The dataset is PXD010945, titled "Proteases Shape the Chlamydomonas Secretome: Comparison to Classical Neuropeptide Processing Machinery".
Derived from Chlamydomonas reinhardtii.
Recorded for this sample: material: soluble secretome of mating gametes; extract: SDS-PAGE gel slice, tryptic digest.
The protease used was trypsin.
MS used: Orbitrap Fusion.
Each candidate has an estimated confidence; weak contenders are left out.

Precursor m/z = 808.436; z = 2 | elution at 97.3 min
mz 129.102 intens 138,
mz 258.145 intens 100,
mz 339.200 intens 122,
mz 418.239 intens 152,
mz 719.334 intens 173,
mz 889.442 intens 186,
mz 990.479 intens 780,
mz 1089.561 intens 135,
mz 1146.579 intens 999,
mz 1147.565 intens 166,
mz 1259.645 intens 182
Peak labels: 418.239 = y4 | 719.334 = y7 +GED | 889.442 = y9 +GL | 990.479 = y10 +T | 1089.561 = y11 +V | 1146.579 = y12 +G | 1259.645 = y13 +L | 258.145 = b3 +LGS | 339.200 = b4-H2O
Ranked matches:
1. LGSVLGVTGLGEDSGVR, 99%
Modifications: none | Calculated mass: 1614.8577 Da | Explained intensity: 90% | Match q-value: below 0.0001 | Residues whose order the peaks leave open: L1-S3, G9-L10, G11-D13, S14-R17